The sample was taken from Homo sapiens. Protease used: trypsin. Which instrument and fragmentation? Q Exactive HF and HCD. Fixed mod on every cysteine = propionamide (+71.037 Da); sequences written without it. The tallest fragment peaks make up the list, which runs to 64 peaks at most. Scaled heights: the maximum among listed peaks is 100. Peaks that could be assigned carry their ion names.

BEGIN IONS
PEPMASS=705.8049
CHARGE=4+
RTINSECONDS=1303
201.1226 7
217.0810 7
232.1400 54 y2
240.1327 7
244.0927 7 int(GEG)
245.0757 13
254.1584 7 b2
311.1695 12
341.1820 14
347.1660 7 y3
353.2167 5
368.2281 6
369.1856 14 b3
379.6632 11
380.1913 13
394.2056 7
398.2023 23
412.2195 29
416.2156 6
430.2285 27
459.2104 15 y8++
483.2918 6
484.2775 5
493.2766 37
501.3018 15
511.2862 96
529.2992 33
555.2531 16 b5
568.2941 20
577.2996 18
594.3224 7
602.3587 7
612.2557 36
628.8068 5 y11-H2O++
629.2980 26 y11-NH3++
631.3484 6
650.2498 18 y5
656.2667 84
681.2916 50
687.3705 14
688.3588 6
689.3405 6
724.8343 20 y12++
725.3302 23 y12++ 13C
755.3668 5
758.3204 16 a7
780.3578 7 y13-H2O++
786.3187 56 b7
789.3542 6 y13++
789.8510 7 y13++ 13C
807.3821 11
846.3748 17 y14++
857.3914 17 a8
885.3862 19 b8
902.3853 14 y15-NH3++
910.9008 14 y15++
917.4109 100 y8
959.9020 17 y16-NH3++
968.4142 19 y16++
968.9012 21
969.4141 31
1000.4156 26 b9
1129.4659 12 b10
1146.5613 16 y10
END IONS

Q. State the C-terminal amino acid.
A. R, that is, arginine.

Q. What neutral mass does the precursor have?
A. Result 2819.190 Da; calc: (m/z − 1.00728) × 4.

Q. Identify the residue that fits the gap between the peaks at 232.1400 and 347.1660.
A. Observed 115.0260, residue mass 115.0269, matched to asparagine (N) with deamidation.

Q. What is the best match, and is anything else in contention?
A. RPDGEGCVDENECQTKPGICEN(deam)GR
Match confidence: almost certain, 99%

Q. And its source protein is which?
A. Fibrillin-1 (FBN1, P35555), residues 2283 to 2306.